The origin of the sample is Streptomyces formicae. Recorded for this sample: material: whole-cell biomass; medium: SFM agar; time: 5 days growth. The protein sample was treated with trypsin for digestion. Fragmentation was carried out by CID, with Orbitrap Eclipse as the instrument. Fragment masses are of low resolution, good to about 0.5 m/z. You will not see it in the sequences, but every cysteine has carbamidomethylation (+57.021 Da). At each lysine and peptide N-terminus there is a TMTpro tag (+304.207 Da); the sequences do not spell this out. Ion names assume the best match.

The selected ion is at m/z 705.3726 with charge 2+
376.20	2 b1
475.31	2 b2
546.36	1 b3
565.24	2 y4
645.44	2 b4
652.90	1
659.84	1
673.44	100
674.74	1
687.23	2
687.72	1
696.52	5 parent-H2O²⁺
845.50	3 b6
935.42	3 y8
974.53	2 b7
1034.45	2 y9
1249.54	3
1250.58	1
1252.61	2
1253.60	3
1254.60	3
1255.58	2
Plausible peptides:
1) AVAVAEEM(+15.99)NR, probability 90%
PTMs: oxidation on M8 | Elemental formula: C52[13C]7H101N15[15N]2O20S | Mass error: +0.1 ppm | Intensity explained: 17% | Bonds covered: 6 of 9 | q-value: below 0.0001 | Taxon: Streptomyces formicae | Neutral mass: 1408.731 Da | Stretches of unproven order: A5-E6, M8-R10